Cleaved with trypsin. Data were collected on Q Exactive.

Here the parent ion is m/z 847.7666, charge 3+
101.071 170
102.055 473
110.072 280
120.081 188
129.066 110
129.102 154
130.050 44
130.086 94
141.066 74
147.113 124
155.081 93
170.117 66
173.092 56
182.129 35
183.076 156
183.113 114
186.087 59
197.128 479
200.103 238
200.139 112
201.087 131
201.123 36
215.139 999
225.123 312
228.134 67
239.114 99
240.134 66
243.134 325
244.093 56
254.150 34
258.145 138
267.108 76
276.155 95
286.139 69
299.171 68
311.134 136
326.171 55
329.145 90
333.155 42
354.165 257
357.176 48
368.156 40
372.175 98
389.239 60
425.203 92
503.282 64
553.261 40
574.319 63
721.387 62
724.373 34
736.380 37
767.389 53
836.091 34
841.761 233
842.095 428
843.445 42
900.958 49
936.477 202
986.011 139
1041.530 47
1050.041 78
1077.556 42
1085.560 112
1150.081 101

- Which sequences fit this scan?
  ELEAQVADLTHEKDQLFANLEK
Match probability: 0.99

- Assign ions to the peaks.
  y1 147.113, y2 276.155, y3 389.239, y4 503.282, y5 574.319, y6 721.387, y9 1077.556, y12++ 736.380, y14++ 843.445, y15++ 900.958, y16++ 936.477, y17++ 986.011, y18++ 1050.041, y19++ 1085.560, y20++ 1150.081, b2 243.134, b3 372.175, y1-H2O 129.102, y1-NH3 130.086, y2-H2O 258.145, y18-NH3++ 1041.530, b2-H2O 225.123, b3-H2O 354.165, b4-H2O 425.203, b5-H2O 553.261, a1 102.055, a2 215.139, precursor-H2O+++ 841.761, precursor-NH3+++ 842.095, int. EA-CO 173.092, int. EA-H2O 183.076, int. AN 186.087, int. AQ 200.103, int. QV-CO 200.139, int. EA 201.087, int. QV 228.134, int. TH 239.114, int. DQ 244.093, int. HE 267.108, int. VAD 286.139, int. AQV 299.171, int. EAQ-H2O 311.134, int. EAQ 329.145, int. FAN 333.155, int. DQL 357.176, int. THE 368.156, Imm-Q 101.071, Imm-H 110.072, Imm-F 120.081